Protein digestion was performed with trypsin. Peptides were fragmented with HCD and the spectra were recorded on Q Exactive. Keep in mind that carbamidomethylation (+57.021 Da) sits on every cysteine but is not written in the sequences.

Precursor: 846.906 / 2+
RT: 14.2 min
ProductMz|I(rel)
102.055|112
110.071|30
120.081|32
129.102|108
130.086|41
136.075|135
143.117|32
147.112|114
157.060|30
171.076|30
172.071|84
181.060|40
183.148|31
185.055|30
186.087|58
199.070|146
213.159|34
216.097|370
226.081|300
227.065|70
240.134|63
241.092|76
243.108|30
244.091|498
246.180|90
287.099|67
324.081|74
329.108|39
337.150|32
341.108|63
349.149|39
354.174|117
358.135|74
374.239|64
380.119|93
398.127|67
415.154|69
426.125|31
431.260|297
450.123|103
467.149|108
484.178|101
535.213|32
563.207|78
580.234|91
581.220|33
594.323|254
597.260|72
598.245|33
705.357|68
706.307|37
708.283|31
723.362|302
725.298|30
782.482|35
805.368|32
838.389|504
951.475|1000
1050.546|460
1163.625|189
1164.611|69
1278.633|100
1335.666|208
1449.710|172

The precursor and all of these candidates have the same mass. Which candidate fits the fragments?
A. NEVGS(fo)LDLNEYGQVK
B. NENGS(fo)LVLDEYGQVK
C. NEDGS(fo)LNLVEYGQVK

Result: B, NENGS(fo)LVLDEYGQVK. Compare the matched b and y ions: 8 for A, 15 for B and 8 for C.

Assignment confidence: 90%
Interpreted peaks:
102.055  imm(E)
129.102  y1-H2O
130.086  y1-NH3
136.075  imm(Y)
147.112  y1
172.071  internal NG
186.087  internal GQ
213.159  internal LV
216.097  a2
226.081  b2-H2O
227.065  b2-NH3
244.091  b2
246.180  y2
287.099  internal NGS(fo)
341.108  b3-NH3
349.149  internal YGQ
358.135  b3
374.239  y3
398.127  b4-NH3
415.154  b4
431.260  y4
594.323  y5
705.357  y6-H2O
723.362  y6
725.298  b7-NH3
838.389  y7
951.475  y8
1050.546  y9
1163.625  y10
1335.666  y12
1449.710  y13